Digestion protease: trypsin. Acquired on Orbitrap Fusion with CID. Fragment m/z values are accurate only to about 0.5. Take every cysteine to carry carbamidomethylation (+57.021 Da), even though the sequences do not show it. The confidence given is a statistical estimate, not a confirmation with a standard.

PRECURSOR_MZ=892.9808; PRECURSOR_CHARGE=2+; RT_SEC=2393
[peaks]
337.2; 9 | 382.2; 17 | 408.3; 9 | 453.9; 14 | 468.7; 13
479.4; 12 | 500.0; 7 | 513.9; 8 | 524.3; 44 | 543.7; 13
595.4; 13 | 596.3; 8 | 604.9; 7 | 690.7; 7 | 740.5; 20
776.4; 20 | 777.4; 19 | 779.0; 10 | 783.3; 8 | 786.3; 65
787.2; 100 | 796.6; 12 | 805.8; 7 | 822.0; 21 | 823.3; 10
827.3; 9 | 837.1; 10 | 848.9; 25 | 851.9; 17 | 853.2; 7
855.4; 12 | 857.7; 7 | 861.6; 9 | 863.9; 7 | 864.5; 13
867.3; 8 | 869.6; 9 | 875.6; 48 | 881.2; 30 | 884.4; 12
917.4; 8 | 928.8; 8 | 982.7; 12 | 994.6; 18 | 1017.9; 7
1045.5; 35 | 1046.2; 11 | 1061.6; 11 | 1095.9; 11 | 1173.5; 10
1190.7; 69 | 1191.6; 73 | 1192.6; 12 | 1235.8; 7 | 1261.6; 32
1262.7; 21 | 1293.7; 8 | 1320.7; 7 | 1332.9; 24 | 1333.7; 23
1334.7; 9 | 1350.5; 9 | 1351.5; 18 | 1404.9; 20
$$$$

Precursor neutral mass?
Evaluating 2 × (m/z − 1.00728) gives 1783.947 Da.

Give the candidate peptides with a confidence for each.
AAAPAAAAPVFAAGDRTEK (0.99)

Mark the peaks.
{"1190.7": "y11", "786.3": "y16^2+", "524.3": "b7", "1261.6": "y12", "1332.9": "y13", "1262.7": "y12 13C", "822.0": "y17^2+", "776.4": "y7", "994.6": "y9", "382.2": "b5", "595.4": "b8", "1173.5": "y11-NH3", "857.7": "y18^2+"}

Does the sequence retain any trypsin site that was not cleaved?
1, after R16.

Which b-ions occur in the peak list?
b5, b7 and b8.

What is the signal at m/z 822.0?
At m/z 822.0: y17^2+, corresponding to the last 17 residues (APAAAAPVFAAGDRTEK), charge 2+.